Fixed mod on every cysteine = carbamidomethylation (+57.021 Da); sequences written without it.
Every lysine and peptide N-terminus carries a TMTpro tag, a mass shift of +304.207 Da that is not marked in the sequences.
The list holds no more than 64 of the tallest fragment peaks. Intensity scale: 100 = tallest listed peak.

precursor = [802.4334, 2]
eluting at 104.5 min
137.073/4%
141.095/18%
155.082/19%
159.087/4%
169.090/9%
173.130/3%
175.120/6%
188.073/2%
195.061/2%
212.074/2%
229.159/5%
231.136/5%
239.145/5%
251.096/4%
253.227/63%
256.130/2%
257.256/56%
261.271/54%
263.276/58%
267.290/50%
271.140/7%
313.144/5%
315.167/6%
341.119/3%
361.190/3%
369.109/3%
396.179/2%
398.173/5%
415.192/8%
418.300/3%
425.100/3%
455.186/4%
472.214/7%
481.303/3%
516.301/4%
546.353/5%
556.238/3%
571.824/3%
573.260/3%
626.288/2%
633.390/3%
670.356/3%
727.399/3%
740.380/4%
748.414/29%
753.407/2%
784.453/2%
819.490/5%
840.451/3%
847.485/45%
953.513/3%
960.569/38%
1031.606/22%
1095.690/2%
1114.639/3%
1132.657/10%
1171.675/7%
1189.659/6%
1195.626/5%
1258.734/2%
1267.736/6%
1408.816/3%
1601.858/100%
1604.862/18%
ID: LQSDVLATGPANN
Assignment confidence: 99%
Could also be: n/a
Formula: C62[13C]7H115N17[15N]2O24; Theoretical neutral mass: 1602.8538 Da; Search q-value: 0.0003; Residues the ladder does not order: P10-N13
Marked peaks: 256.130 = internal TGP, 398.173 = y4-NH3, 415.192 = y4, 418.300 = b1, 455.186 = y5-NH3, 472.214 = y5, 546.353 = b2, 556.238 = y6-NH3, 573.260 = y6, 626.288 = y7-H2O, 633.390 = b3, 748.414 = b4, 819.490 = a5, 847.485 = b5, 960.569 = b6, 1031.606 = b7, 1114.639 = b8-H2O, 1132.657 = b8, 1171.675 = b9-H2O, 1189.659 = b9

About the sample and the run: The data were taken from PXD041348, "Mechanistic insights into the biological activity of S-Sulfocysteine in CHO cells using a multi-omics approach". Derived from Cricetulus griseus. Experimental condition: run type: fraction series; strain: CHO-K1 GS; material: cells; extract: tryptic peptides, high pH reversed-phase fraction; fraction: fraction 2. Digestion: trypsin. The measurements were made on timsTOF Pro.